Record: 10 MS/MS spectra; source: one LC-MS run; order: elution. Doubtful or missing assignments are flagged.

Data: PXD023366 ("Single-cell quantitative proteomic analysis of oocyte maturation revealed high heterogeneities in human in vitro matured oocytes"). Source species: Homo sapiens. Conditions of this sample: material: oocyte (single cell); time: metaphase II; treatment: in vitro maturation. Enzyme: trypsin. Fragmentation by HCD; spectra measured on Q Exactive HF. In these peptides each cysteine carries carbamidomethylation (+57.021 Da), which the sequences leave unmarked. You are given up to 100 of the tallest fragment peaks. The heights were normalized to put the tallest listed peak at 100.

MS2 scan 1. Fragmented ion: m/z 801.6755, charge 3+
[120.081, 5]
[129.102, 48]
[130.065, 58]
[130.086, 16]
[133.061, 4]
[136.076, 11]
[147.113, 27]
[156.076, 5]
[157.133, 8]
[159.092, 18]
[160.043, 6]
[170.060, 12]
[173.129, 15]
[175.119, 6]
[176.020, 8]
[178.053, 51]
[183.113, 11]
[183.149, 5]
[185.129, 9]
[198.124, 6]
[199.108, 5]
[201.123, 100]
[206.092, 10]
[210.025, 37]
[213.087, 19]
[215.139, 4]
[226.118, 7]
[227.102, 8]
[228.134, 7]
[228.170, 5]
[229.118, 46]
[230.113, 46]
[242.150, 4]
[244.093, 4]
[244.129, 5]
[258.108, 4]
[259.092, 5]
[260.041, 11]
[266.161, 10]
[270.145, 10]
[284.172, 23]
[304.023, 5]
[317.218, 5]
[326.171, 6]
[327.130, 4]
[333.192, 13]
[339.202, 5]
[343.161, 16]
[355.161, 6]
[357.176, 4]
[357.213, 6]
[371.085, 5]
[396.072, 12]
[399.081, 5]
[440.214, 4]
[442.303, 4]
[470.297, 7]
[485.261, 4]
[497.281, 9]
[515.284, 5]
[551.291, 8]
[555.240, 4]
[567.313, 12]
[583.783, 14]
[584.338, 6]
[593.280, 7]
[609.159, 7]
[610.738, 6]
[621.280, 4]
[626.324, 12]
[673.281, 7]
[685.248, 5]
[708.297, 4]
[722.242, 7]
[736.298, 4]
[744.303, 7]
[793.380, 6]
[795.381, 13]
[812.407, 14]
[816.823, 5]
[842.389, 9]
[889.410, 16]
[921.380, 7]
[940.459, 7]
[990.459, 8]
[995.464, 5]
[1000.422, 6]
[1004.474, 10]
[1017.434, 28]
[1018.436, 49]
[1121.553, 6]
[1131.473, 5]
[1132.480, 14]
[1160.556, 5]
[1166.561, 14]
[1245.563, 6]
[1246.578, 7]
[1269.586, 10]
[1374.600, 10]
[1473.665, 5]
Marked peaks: y1 147.113 | y2 284.172 | y4 497.281 | y5 626.324 | y6 812.407 | y7 940.459 | y9 1166.561 | y9^2 583.783 | b2 229.118 | b3 343.161 | b4 440.214 | y1-H2O 129.102 | y1-NH3 130.086 | y2-H2O 266.161 | y6-NH3 795.381 | a2 201.123 | internal-PEQ 355.161 | imm W 159.092
ID: DLNPDIGTDKDPEQWENVHK and an iron(III) ion in place of three protons (+52.911 Da), position not fixed by the fragments
Confidence in the match: 0.90

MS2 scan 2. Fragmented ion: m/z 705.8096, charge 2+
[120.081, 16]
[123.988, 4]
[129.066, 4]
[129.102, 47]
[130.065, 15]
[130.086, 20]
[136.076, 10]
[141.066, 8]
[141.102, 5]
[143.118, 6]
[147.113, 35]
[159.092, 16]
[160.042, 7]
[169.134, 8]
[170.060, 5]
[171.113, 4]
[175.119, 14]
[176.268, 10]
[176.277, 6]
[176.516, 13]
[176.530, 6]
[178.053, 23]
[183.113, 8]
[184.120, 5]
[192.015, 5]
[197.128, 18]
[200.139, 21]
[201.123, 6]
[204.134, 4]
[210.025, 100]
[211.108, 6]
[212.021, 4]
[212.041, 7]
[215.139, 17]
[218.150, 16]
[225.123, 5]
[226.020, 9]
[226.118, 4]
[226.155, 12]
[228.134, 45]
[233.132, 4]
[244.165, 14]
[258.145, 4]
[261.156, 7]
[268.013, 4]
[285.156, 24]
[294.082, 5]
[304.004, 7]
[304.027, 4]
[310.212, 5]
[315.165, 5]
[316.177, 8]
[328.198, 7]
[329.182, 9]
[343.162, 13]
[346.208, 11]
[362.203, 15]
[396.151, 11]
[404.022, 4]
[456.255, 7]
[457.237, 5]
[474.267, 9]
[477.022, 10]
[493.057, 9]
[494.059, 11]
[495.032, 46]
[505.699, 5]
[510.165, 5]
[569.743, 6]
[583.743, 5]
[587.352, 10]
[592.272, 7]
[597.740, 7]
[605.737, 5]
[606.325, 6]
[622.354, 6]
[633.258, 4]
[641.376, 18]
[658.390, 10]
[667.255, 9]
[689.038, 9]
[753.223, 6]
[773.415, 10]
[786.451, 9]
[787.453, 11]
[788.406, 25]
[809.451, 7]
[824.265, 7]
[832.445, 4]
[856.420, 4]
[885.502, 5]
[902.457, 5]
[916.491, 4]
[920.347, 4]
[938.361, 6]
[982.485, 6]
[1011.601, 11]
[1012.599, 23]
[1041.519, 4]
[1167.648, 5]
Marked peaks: y1 147.113 | y2 218.150 | y3 346.208 | y4 474.267 | y5 587.352 | y6 658.390 | y7 773.415 | y8 902.457 | b2 228.134 | b6 753.223 | b7 824.265 | y1-H2O 129.102 | y1-NH3 130.086 | y2-NH3 201.123 | y3-H2O 328.198 | y3-NH3 329.182 | y4-H2O 456.255 | y4-NH3 457.237 | b2-NH3 211.108 | a2 200.139
ID: LNDLEDALQQAK with an iron(III) ion in place of three protons (+52.911 Da); the site is not settled
Confidence in the match: 0.90

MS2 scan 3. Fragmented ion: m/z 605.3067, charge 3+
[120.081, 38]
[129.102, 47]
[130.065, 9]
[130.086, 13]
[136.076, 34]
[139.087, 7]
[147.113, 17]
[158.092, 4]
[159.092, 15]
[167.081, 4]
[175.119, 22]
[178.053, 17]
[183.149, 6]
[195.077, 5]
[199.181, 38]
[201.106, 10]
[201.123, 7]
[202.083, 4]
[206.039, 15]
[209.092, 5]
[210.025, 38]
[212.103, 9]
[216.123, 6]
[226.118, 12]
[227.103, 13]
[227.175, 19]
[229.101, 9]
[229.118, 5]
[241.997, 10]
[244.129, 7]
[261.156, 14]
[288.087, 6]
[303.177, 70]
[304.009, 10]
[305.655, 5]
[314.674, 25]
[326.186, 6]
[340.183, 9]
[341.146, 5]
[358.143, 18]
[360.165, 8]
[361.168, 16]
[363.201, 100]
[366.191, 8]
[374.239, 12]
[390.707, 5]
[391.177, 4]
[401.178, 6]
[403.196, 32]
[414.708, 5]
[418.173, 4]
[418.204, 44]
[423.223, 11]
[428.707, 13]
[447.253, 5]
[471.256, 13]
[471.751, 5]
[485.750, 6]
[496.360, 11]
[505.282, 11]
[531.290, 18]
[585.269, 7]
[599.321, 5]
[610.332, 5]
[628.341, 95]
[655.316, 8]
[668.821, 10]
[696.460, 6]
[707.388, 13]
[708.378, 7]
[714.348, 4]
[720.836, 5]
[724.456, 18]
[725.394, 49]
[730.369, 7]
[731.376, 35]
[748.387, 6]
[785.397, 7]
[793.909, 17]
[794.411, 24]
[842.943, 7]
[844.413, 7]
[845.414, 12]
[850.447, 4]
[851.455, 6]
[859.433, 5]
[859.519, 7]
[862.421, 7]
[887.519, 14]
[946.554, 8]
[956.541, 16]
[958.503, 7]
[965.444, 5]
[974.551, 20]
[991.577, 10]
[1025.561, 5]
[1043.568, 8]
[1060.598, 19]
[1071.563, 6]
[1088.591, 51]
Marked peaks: y1 147.113 | y2 261.156 | y3 374.239 | y4 505.282 | y6 731.376 | y6^2 366.191 | y7 845.414 | y8 958.503 | b7^2 428.707 | b11^2 655.316 | b12^2 720.836 | y1-H2O 129.102 | y1-NH3 130.086 | y2-NH3 244.129 | y6-NH3 714.348
ID: MQLKPM[+15.9949]E[-18.0106]INPEMLNK
Confidence in the match: 0.30
Lower-ranked matches: M[+15.9949]QLKPME[-18.0106]INPEMLNK, 0.05

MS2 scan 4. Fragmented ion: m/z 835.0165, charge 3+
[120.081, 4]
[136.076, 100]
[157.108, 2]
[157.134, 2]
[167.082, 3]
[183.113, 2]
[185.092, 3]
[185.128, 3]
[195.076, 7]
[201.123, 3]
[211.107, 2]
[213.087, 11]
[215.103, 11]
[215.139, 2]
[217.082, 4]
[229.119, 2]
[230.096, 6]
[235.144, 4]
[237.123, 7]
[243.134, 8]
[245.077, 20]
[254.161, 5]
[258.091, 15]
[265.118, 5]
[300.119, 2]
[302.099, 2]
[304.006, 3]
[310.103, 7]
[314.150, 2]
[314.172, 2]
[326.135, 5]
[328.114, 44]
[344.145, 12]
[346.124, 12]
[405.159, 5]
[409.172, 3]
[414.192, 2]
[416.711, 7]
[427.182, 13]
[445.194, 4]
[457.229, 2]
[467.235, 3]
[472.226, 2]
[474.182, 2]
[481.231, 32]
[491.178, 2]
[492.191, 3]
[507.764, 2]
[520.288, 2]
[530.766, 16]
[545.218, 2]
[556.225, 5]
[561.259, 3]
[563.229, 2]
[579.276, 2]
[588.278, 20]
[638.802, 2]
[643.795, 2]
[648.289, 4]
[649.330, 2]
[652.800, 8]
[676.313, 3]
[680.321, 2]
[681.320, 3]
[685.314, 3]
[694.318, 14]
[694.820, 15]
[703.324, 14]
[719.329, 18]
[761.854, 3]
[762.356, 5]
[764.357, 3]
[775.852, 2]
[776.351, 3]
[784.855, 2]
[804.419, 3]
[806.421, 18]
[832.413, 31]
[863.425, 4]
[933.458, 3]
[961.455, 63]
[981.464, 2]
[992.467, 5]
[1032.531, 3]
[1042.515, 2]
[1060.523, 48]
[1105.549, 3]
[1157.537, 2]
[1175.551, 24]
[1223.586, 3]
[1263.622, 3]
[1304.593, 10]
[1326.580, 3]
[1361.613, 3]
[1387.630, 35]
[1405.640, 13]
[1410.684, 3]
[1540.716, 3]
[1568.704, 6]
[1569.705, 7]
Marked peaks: nothing assigned
ID: unidentified

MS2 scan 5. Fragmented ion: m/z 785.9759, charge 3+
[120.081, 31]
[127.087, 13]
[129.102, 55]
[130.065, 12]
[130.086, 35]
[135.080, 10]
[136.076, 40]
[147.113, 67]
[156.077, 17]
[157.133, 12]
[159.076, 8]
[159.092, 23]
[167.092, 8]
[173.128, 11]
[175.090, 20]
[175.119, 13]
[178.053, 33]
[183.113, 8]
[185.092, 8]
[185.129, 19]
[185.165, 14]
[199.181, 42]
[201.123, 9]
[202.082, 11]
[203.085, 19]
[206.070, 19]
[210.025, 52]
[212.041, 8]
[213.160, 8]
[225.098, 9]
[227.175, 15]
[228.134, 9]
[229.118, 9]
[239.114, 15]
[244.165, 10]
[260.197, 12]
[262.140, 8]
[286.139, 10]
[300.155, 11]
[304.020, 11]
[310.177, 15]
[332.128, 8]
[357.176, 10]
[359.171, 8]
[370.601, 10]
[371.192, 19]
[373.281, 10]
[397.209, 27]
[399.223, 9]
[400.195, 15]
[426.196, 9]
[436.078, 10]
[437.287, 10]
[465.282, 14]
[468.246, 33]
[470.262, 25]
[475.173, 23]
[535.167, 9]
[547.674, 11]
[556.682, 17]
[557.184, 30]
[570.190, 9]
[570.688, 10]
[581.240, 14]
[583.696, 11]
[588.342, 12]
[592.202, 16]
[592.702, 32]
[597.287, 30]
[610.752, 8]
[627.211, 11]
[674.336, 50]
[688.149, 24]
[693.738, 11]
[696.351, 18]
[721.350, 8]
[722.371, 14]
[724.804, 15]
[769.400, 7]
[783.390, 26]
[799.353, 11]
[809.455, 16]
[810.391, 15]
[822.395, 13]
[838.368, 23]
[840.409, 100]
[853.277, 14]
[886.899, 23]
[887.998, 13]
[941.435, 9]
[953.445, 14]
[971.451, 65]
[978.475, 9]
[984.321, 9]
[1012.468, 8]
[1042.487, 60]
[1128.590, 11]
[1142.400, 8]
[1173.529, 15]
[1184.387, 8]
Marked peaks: y1 147.113 | y2 310.177 | y3 397.209 | y4 468.246 | y5 597.287 | y6 696.351 | y7 783.390 | y8 840.409 | y9 971.451 | y10 1042.487 | y11 1173.529 | b2 159.076 | b8 799.353 | b10^2 556.682 | b11^2 592.202 | y1-H2O 129.102 | y1-NH3 130.086 | y8-H2O 822.395 | y9-H2O 953.445 | b10-H2O^2 547.674 | internal-VEA 300.155 | imm Y 136.076
ID: ASSHSTDLMEAMAMGSVEASYK with an iron(III) ion in place of three protons (+52.911 Da); the site is not settled
Confidence in the match: 0.90

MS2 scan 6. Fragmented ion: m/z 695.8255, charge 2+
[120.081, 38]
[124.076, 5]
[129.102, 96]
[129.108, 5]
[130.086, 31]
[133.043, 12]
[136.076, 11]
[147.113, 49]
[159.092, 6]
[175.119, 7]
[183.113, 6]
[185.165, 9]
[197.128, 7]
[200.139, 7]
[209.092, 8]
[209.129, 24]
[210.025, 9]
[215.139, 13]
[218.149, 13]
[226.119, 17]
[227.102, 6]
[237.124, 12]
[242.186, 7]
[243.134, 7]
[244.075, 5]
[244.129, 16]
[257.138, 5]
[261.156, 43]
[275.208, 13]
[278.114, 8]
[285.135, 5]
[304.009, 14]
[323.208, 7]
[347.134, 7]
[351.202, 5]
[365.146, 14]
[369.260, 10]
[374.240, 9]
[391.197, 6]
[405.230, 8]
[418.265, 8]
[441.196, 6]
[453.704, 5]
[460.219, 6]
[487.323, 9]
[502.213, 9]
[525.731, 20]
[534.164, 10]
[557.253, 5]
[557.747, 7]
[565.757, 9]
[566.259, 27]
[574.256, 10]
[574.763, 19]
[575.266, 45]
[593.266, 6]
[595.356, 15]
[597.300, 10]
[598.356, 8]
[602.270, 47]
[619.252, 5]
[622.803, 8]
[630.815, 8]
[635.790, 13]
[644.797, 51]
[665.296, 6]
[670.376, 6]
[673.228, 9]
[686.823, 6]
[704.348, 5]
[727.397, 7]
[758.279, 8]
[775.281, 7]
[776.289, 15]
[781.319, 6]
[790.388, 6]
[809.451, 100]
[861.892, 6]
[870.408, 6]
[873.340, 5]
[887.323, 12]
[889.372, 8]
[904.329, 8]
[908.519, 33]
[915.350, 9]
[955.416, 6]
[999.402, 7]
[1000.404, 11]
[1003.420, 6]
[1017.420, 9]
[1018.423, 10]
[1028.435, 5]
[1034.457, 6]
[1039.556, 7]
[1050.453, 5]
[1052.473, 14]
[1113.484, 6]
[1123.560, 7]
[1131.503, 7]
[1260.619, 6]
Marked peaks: y1 147.113 | y2 261.156 | y3 374.240 | y4 487.323 | y10^2 574.763 | b2 243.134 | b7 775.281 | b8 904.329 | b9 1017.420 | y1-H2O 129.102 | y1-NH3 130.086 | y2-NH3 244.129 | y5-H2O 598.356 | y10-NH3 1131.503 | y10-H2O^2 565.757 | b9-H2O 999.402 | a2 215.139 | prec-H2O^2 686.823 | internal-PPGV 351.202 | b9 isotope 1018.423
ID: ELPPGVEELLNK with an iron(III) ion in place of three protons (+52.911 Da) (unlocalised)
Confidence in the match: 0.90

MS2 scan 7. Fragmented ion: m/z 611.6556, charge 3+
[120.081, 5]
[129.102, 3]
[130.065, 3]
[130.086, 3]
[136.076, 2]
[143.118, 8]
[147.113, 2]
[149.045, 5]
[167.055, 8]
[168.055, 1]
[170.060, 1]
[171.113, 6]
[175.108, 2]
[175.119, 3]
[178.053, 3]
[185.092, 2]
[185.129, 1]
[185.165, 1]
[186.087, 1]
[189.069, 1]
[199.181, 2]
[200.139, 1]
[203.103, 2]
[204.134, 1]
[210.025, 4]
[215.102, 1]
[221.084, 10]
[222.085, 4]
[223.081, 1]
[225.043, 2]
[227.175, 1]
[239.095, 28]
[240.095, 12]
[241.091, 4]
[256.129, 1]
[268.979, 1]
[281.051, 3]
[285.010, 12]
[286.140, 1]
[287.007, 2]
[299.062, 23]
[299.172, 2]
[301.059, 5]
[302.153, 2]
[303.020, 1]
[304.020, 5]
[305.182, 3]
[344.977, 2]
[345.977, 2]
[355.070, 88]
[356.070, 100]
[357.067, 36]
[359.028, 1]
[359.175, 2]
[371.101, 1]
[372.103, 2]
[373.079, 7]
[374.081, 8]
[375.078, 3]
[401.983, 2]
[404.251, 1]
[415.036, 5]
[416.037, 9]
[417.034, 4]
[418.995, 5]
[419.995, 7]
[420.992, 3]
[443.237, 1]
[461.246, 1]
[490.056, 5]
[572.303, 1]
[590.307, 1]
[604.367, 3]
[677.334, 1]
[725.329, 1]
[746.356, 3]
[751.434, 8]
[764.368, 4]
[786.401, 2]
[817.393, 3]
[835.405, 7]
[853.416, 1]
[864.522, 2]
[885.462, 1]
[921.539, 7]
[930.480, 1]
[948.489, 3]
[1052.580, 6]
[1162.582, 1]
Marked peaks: nothing assigned
ID: not identified

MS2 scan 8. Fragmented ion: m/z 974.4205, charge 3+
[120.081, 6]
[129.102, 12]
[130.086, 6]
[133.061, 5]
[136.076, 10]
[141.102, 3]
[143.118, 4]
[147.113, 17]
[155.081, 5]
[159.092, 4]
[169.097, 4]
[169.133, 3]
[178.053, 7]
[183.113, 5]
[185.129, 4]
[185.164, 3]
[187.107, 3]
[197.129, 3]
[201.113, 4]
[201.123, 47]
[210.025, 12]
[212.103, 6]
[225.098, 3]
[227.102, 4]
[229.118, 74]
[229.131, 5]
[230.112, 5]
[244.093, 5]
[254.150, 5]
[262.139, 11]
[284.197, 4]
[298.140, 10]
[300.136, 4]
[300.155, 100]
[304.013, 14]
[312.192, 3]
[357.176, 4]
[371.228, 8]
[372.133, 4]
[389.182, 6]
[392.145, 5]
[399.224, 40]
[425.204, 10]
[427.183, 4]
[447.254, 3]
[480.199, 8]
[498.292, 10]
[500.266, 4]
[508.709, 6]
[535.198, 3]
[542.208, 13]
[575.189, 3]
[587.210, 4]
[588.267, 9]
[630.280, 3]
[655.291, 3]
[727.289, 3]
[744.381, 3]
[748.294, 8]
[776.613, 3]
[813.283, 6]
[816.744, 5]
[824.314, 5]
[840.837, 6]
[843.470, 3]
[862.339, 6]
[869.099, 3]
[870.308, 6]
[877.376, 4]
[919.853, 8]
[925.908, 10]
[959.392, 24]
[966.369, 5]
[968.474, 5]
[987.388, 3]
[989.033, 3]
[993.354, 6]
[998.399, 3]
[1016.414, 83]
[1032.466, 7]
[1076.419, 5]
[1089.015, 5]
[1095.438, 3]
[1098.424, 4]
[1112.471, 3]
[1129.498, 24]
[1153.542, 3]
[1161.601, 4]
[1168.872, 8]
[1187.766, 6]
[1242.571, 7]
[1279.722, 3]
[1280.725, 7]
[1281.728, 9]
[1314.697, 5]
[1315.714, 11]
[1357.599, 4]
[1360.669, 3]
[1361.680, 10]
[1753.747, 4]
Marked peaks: y1 147.113 | y2 262.139 | y3 425.204 | y4 588.267 | y5 748.294 | y6 862.339 | y7 959.392 | y7^2 480.199 | y8 1016.414 | y8^2 508.709 | y9 1129.498 | y10 1242.571 | y11 1357.599 | b2 229.118 | b3 300.155 | b4 399.224 | b5 498.292 | y1-H2O 129.102 | y1-NH3 130.086 | y8-H2O 998.399 | y9-NH3 1112.471 | a2 201.123 | a4 371.228 | internal-AP-CO 141.102 | internal-GP 155.081 | internal-AP 169.097 | internal-LA 185.129 | internal-PN 212.103 | internal-TQ 230.112 | internal-LAV 284.197 | internal-EAP 298.140 | internal-PNC 372.133 | internal-PNCY 535.198 | internal-PNCYYD 813.283 | imm Y 136.076
ID: DLAVVTQSAEAPAEEDLLGPNCYYDK with an iron(III) ion in place of three protons (+52.911 Da); the site is not settled
Confidence in the match: 0.90

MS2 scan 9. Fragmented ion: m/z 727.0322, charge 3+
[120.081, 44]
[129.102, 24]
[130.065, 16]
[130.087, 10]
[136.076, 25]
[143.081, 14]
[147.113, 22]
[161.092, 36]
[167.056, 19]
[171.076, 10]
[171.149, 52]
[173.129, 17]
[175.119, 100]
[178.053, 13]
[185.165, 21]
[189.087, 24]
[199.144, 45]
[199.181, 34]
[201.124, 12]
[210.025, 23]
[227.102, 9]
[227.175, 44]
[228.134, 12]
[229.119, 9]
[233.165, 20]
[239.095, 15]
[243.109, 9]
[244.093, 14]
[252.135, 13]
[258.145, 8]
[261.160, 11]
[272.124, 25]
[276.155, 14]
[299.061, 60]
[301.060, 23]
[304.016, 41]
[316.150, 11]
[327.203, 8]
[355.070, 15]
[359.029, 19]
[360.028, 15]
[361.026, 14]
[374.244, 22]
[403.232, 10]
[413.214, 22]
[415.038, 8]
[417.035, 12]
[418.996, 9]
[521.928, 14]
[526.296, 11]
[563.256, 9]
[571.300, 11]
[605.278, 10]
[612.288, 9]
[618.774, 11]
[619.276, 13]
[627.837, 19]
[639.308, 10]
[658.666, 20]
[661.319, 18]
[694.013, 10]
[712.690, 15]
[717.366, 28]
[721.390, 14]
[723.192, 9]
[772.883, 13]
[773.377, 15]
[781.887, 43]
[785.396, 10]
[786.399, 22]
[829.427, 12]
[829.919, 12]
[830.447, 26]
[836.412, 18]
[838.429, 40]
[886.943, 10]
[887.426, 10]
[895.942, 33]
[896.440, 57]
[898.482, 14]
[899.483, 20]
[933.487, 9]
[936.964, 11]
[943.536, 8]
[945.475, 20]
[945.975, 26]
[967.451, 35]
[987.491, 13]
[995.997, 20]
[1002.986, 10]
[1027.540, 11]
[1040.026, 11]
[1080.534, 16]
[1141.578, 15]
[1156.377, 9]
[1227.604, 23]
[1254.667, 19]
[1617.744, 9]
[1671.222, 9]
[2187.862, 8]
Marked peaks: y1 175.119 | y3 403.232 | y5 717.366 | y6 830.447 | y7 943.536 | y12^2 781.887 | y13^2 838.429 | y14^2 895.942 | y15^2 945.475 | y16^2 995.997 | b2 189.087 | y12-H2O^2 772.883 | y12-NH3^2 773.377 | y13-H2O^2 829.427 | y13-NH3^2 829.919 | y14-H2O^2 886.943 | y14-NH3^2 887.426 | y15-NH3^2 936.964 | y16-NH3^2 987.491 | b2-H2O 171.076 | b3-H2O 272.124 | a2 161.092 | internal-TVD 316.150 | y14^2 isotope 896.440 | y15^2 isotope 945.975
ID: TSTVDLPIENQLLWQIDR + a potassium ion in place of a proton (+37.956 Da) (site open)
Confidence in the match: 0.90

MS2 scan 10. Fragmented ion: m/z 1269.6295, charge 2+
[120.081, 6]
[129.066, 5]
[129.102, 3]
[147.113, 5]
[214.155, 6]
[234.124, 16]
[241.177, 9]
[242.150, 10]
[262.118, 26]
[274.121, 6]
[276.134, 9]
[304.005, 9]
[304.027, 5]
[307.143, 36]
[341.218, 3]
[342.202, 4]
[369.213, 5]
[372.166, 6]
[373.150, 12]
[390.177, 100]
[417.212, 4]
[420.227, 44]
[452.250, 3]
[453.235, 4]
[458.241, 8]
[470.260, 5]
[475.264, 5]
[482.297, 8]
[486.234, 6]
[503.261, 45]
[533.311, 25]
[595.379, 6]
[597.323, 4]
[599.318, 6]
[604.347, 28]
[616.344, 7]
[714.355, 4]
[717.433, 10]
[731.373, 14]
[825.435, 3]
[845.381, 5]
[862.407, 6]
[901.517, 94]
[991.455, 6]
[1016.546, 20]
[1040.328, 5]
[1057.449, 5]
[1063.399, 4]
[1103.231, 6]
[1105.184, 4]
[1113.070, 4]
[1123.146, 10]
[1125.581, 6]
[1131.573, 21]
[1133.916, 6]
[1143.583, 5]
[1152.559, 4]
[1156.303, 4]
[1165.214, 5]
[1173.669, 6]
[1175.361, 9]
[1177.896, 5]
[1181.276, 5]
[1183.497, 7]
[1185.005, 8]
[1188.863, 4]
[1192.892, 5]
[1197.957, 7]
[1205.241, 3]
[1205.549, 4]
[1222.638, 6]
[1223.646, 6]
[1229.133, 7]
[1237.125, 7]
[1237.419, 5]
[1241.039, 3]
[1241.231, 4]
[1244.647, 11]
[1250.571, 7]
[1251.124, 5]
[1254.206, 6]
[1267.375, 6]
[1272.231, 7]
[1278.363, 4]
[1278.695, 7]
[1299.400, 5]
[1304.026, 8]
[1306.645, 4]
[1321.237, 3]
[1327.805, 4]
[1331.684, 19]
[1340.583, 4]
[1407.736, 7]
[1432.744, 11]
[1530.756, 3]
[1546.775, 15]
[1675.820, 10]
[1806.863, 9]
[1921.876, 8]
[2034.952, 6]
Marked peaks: y1 147.113 | y2 307.143 | y3 420.227 | y4 533.311 | y5 604.347 | y6 717.433 | y8 901.517 | y9 1016.546 | y10 1131.573 | y11 1244.647 | y12 1331.684 | y13 1432.744 | y14 1546.775 | y15 1675.820 | y16 1806.863 | y17 1921.876 | y18 2034.952 | b2 262.118 | b3 390.177 | b4 503.261 | b5 616.344 | b6 731.373 | b7 862.407 | b8 991.455 | y1-H2O 129.102 | b3-H2O 372.166 | b3-NH3 373.150 | b4-NH3 486.234 | b5-NH3 599.318 | b7-NH3 845.381 | a2 234.124 | a4 475.264 | internal-QI-CO 214.155 | internal-QI 242.150 | internal-LC 274.121 | internal-FQ 276.134 | internal-ILD 342.202 | internal-PSLA 369.213 | internal-AILC 458.241 | internal-QILD 470.260 | internal-PSLAI 482.297 | internal-PSLAIL 595.379 | imm F 120.081
ID: NFQILDMENTSLDDPSLAILCK isolated at M+1
Confidence in the match: 0.90